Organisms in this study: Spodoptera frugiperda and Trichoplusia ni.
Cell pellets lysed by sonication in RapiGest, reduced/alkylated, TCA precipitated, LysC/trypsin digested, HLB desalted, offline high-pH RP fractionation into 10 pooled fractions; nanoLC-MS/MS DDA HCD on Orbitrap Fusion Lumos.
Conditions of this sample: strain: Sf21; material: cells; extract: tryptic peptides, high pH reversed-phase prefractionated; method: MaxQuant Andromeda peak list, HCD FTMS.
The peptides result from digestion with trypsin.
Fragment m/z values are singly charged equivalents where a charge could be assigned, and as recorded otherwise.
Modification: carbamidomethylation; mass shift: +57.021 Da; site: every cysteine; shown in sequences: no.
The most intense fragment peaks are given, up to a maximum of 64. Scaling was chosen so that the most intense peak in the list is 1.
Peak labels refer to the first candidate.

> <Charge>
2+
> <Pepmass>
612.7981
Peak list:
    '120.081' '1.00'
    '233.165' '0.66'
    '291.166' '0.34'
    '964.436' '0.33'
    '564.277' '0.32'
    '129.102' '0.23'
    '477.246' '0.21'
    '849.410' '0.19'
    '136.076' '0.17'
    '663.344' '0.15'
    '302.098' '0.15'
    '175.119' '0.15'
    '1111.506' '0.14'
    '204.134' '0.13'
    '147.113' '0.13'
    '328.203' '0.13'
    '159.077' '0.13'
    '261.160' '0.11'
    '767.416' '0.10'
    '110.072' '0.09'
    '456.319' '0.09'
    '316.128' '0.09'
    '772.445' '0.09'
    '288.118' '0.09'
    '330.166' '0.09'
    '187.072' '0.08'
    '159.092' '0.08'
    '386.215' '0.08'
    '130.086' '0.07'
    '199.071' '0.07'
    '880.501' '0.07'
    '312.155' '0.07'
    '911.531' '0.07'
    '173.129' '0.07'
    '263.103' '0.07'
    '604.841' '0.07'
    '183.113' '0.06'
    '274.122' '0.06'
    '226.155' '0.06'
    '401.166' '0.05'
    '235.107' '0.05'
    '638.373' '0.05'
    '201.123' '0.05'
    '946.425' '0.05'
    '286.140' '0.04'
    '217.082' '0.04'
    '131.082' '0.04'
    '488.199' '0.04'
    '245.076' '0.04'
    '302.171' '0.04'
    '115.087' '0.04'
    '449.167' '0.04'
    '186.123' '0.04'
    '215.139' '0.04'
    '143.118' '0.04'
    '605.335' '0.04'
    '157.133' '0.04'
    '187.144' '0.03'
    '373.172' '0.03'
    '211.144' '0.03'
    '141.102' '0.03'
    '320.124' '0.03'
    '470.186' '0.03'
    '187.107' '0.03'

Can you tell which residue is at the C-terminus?
Lysine [K].

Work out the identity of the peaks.
147.113  y(1)
204.134  y(2)
291.166  y(3)
477.246  y(4)
564.277  y(5)
663.344  y(6)
849.410  y(8)
964.436  y(9)
1111.506  y(10)
261.160  b(2)
129.102  y(1)-H2O
130.086  y(1)-NH3
186.123  y(2)-H2O
187.107  y(2)-NH3
946.425  y(9)-H2O
233.165  a(2)
159.077  internal-GE-CO
187.072  internal-GE
235.107  internal-FD-CO
263.103  internal-FD
286.140  internal-GEV
302.098  internal-DGE
320.124  internal-FDG
373.172  internal-GEVS
401.166  internal-DGEV
449.167  internal-FDGE
120.081  immonium F
159.092  immonium W

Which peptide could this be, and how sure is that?
IFDGEVSWSGK
Match confidence: 0.99

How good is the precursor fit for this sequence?
The m/z should be 612.7984 in theory, so the error is -0.5 ppm.

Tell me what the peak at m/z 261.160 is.
That's b(2) at m/z 261.160, in other words the first 2 residues (IF), charge 1+.

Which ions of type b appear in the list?
b2.

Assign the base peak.
The identity of the m/z 120.081 peak is immonium F: the immonium ion of phenylalanine.